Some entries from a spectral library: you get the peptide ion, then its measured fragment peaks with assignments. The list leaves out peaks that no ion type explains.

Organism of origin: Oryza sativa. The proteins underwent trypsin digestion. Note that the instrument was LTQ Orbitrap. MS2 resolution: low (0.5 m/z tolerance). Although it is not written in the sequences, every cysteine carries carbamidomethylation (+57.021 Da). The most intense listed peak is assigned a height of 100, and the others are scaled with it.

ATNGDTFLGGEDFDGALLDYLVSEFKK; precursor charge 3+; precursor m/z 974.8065
> 1483.6=2 "y13 iso1"
> 1482.5=5 "y13"
> 1375.7=9 "y25^2"
> 1318.6=23 "y24^2"
> 1290.3=9 "y23^2"
> 1241.4=2 "y10"
> 1232.7=40 "y22^2"
> 1181.9=32 "y21^2"
> 1128.4=5 "y9"
> 1108.4=49 "y20^2"
> 1051.9=100 "y19^2"
> 1023.6=44 "y18^2"
> 1013.4=4 "y8"
> 995.1=3 "y17^2"
> 930.3=8 "y16^2"
> 917.4=10 "y25^3 or b10-NH3"
> 877.2=3 "b9"
> 872.8=5 "y15^2"
> 860.4=2 "b9-H2O iso1"
> 859.3=4 "b9-H2O"
> 841.4=2 "b17^2"
> 820.2=7 "b8"
> 802.2=12 "b8-H2O"
> 785.2=11 "b16^2"
> 742.0=7 "y13^2"
> 737.3=3 "y6"
> 638.4=2 "y5"
Estimated probability: 99%

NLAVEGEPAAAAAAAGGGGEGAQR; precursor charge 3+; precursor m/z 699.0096
> 1001.6=19 "y12"
> 934.5=27 "y22^2 or b10-H2O"
> 897.3=30 "b22^2"
> 888.2=17 "b22-H2O^2"
> 881.4=26 "b9"
> 861.5=26 "b21^2"
> 789.5=28 "y9 iso1"
> 788.4=82 "y9"
> 784.9=40 "y19^2"
> 740.1=49 "b18^2"
> 731.4=60 "y8"
> 713.5=23 "b7"
> 674.5=100 "y7"
> 654.6=82 "b15^2"
> 645.4=25 "b15-H2O^2"
> 643.6=19 "y16^2"
> 618.7=99 "b14^2"
> 617.3=36 "y6"
> 600.4=20 "y6-NH3"
> 583.1=57 "b13^2"
> 566.4=36 "b6-H2O"
> 560.4=48 "y5"
> 432.4=14 "y4 iso1"
> 431.4=89 "y4"
> 374.4=35 "y3"
Estimated probability: 99%

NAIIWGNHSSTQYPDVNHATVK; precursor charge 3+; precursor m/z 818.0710
> 1309.4=5 "b12"
> 1153.7=8 "b21^2"
> 1144.5=11 "b21-H2O^2"
> 1134.3=18 "y20^2"
> 1077.7=100 "y19^2"
> 1021.2=75 "y18^2"
> 981.4=25 "y9 iso1"
> 980.4=53 "y9"
> 928.1=35 "y17^2"
> 907.4=5 "b8 iso1"
> 906.4=8 "b8"
> 899.4=6 "y16^2"
> 842.3=25 "y15^2"
> 768.3=4 "y7"
> 756.5=13 "y20^3"
> 737.0=16 "b13^2"
> 598.3=4 "b5"
> 572.3=8 "y10^2"
> 490.9=22 "y9^2"
> 299.1=11 "b3"
Estimated probability: 99%